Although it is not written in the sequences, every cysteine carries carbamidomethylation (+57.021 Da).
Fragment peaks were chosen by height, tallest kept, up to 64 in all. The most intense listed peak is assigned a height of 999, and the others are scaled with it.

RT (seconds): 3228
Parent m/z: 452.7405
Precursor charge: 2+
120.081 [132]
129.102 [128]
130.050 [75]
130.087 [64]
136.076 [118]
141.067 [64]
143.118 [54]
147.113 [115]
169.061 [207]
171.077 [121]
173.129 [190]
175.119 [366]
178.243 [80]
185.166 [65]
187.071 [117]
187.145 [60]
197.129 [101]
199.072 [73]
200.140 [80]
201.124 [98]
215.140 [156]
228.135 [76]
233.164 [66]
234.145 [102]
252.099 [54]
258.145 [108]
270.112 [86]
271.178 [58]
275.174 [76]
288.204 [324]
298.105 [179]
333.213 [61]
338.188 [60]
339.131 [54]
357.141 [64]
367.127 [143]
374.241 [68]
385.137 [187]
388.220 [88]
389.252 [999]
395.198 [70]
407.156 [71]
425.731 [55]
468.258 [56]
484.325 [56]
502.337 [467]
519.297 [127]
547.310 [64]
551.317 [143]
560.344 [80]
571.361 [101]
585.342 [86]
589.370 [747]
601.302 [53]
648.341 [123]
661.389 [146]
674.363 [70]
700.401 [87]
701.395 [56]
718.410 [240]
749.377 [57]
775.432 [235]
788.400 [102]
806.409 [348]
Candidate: EGESLTLR
Certainty: 99%
Modified residues: none
Chemical formula: C37H65N11O15
Error: +0.3 ppm
Backbone bonds with an ion: 7 of 7
From protein: Ig-like domain-containing protein (wrk-1, Q5WRR1)
Location: 31-38
Species: Caenorhabditis elegans
Annotated peaks:
389.25	y_3
589.37	y_5
502.34	y_4
175.12	y_1
288.20	y_2
718.41	y_6
775.43	y_7
169.06	b_2-H2O
173.13	internal SL-CO
385.14	b_4-H2O
298.11	b_3-H2O
215.14	internal LT
187.07	b_2
197.13	internal LT-H2O
571.36	y_5-H2O
201.12	internal SL
388.22	y_7^2
700.40	y_6-H2O
187.15	internal LT-CO
271.18	y_2-NH3
484.33	y_4-H2O

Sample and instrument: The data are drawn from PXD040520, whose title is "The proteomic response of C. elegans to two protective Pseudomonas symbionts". Material from Caenorhabditis elegans was analysed. Recorded for this sample: material: whole body; genotype: wild type; treatment: Escherichia coli OP50 (control); time: 12 h post L4 (young adult); medium: peptone-free medium plates. Cleaved with trypsin. How were the spectra acquired? On Orbitrap Fusion Lumos, using HCD.